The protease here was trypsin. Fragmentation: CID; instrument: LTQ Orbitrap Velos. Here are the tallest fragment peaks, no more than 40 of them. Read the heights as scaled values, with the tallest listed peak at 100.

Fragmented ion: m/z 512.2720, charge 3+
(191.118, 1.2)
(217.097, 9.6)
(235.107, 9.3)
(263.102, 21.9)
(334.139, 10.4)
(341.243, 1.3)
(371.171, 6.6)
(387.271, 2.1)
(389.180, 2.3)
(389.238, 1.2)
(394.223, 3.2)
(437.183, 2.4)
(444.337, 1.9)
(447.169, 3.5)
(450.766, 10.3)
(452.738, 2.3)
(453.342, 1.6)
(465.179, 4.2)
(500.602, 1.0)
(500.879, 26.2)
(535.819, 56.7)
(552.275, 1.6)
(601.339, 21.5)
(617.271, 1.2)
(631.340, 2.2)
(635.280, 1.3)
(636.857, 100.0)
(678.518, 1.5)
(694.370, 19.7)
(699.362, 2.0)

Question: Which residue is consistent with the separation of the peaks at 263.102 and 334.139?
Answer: The peaks are 71.037 apart, matching alanine (A) with residue mass 71.037.

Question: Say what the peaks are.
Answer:
- a2, 235.107
- b2, 263.102
- b3, 334.139
- y3, 387.271
- y6²⁺, 394.223
- a4, 437.183
- b4-H2O, 447.169
- y7²⁺, 450.766
- b8²⁺, 452.738
- b4, 465.179
- y9²⁺, 535.819
- y10²⁺, 601.339
- b6-H2O, 617.271
- y5, 631.340
- b6, 635.280
- y11²⁺, 636.857
- y12²⁺, 694.370

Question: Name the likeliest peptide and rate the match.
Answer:
- FDAMGILREDLVR	99%

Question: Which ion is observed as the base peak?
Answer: The peak at m/z 636.857 belongs to y11²⁺, i.e. the last 11 residues (AMGILREDLVR), charge 2+.